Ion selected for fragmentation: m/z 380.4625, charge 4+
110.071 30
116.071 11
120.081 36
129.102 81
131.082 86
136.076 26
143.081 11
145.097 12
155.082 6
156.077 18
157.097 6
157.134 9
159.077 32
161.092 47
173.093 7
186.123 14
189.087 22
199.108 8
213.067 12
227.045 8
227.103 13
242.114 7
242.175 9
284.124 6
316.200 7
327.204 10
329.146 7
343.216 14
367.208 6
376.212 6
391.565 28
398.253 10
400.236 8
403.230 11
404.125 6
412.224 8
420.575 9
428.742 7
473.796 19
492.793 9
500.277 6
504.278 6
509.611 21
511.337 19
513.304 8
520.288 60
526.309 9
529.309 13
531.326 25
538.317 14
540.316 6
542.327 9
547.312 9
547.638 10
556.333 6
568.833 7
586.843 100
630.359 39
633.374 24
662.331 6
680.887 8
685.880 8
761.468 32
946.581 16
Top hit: SATSPEGKKLPRTF - high
PTMs: none
Elemental formula: C67H111N19O21
Error: +0.5 ppm
Explained intensity: 60%
Cleavages seen: 8 of 13
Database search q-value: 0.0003
Protein match: Elongation factor 2 (EEF2, P13639)
Location: 276-289
Neutral mass: 1517.821 Da
Stretches of unproven order: S1-A2, G7-K8, P11-F14
Peak assignments:
y4	520.288
y5	633.374
y6	761.468
y8	946.581
y8(2+)	473.796
y8(3+)	316.200
y9(2+)	538.317
y10(2+)	586.843
y10(3+)	391.565
y11(2+)	630.359
y11(3+)	420.575
y12(2+)	680.887
b2	159.077
b10(2+)	500.277
y9-18(2+)	529.309
b3-18	242.114
b4-18	329.146
a2	131.082
int. AT-28	145.097
int. AT-18	155.082
int. TS-28	161.092
int. AT	173.093
int. GK	186.123
int. TS	189.087
int. PE-28	199.108
int. PE	227.103
int. PEG	284.124
int. PEGKK	540.316
Imm-F	120.081

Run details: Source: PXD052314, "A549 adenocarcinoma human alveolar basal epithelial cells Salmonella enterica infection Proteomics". The study covers Escherichia coli and Homo sapiens. Recorded for this sample: strain: A549; material: cells. No protease was used to prepare these peptides. Spectra were recorded on Orbitrap Exploris 480 using HCD fragmentation.